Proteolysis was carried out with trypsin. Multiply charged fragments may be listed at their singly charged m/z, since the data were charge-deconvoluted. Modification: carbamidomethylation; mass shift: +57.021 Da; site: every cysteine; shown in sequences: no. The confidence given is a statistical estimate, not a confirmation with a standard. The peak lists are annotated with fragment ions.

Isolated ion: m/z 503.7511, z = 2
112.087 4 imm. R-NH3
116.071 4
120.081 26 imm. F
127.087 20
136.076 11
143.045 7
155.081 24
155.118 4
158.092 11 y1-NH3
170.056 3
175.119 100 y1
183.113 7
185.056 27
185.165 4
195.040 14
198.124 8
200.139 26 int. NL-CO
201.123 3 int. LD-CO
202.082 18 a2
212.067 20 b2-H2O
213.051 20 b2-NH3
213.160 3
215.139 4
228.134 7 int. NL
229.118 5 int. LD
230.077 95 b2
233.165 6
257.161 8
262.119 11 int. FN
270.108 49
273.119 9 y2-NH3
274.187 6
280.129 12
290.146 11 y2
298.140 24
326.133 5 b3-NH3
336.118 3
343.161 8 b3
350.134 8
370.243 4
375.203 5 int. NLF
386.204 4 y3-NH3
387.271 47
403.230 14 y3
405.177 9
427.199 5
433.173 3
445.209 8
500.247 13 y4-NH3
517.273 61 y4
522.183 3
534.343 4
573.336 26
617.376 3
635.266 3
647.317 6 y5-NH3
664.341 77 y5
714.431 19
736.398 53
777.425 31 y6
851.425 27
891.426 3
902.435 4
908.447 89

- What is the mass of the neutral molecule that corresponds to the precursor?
  Taking the proton mass 1.00728 off the m/z and then multiplying by 2 gives 1005.488 Da.

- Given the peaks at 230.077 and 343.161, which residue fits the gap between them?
  For a gap of 113.084, the match is leucine or isoleucine (L/I), with residue mass 113.084.

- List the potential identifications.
  * DNLFNLDR (confidence 0.99)

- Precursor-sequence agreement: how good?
  theoretical_mz=503.7513; error=-0.3 ppm.

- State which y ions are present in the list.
  y1, y2, y3, y4, y5 and y6.

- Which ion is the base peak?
  m/z 175.119: y1, the last residue (R), charge 1+.

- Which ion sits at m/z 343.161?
  m/z 343.161 represents b3, namely the first 3 residues (DNL), charge 1+.